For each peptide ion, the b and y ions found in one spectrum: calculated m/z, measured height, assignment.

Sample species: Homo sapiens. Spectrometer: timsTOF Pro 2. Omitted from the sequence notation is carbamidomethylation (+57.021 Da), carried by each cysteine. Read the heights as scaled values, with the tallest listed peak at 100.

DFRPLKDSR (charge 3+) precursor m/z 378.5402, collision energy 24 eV
253.14 12 [y4++]
262.15 20 [y2]
358.21 24 [y6++]
377.18 100 [y3]
379.22 15 [b6++]
419.20 56 [b3]
436.26 32 [y7++]
436.73 18 [b7++]
505.27 51 [y4]
509.79 23 [y8++]
516.26 21 [b4]
618.36 32 [y5]
629.34 18 [b5]
715.41 21 [y6]
757.44 26 [b6]
872.46 8 [b7]

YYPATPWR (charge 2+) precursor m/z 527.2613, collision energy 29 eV
327.13 38 [b2]
458.25 50 [y3]
559.30 63 [y4]
630.34 40 [y5]
727.39 100 [y6]
890.45 19 [y7]

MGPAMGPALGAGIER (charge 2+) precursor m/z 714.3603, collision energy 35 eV
286.12 7 [b3]
304.16 3 [y2]
357.16 11 [b4]
417.25 1 [y3]
474.27 7 [y4]
488.20 24 [b5]
545.22 15 [b6]
545.30 2 [y5]
602.33 17 [y6]
642.27 2 [b7]
713.31 2 [b8]
715.41 6 [y7]
786.45 3 [y8]
826.40 6 [b9]
883.42 2 [b10]
883.50 37 [y9]
940.52 100 [y10]
954.45 3 [b11]
1011.48 1 [b12]
1071.56 15 [y11]
1124.56 2 [b13]
1142.60 7 [y12]
1239.65 2 [y13]
1253.60 1 [b14]
1296.67 1 [y14]

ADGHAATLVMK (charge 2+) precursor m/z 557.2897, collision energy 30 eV
377.22 47 [y3]
381.15 54 [b4]
452.19 55 [b5]
523.23 62 [b6]
591.35 22 [y5]
624.27 38 [b7]
662.39 64 [y6]
733.43 82 [y7]
737.36 40 [b8]
836.43 89 [b9]
927.51 100 [y9]
967.47 39 [b10]

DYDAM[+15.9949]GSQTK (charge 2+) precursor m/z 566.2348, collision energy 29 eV
279.10 56 [b2]
394.12 86 [b3]
463.25 27 [y4]
520.27 50 [y5]
667.31 64 [y6]
669.22 69 [b6]
738.35 100 [y7]
853.37 30 [y8]

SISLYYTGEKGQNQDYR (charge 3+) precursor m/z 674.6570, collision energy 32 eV
288.16 21 [b3]
338.18 43 [y2]
401.24 16 [b4]
453.21 26 [y3]
504.75 4 [y8++]
564.30 15 [b5]
569.27 20 [y9++]
581.27 7 [y4]
597.78 26 [y10++]
648.30 54 [y11++]
695.31 16 [y5]
721.35 17 [b13++]
727.37 22 [b6]
729.83 68 [y12++]
811.37 65 [y13++]
823.37 9 [y6]
828.41 3 [b7]
842.89 30 [b15++]
867.91 25 [y14++]
880.39 29 [y7]
911.42 100 [y15++]
967.97 22 [y16++]
1008.49 17 [y8]
1137.53 14 [y9]
1194.55 14 [y10]
1295.60 9 [y11]
1458.66 12 [y12]

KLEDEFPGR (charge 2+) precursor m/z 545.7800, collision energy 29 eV
242.19 34 [b2]
329.19 19 [y3]
371.23 35 [b3]
476.26 27 [y4]
486.26 4 [b4]
605.30 37 [y5]
615.30 17 [b5]
720.33 74 [y6]
762.37 22 [b6]
849.37 100 [y7]
859.42 27 [b7]
962.46 61 [y8]

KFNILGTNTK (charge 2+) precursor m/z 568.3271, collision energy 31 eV
248.16 35 [y2]
276.17 17 [b2]
362.20 47 [y3]
390.21 41 [b3]
463.25 26 [y4]
503.30 43 [b4]
520.27 92 [y5]
616.38 5 [b5]
633.36 94 [y6]
673.40 11 [b6]
746.44 25 [y7]
774.45 26 [b7]
860.48 100 [y8]
888.49 27 [b8]
989.54 18 [b9]
1007.55 80 [y9]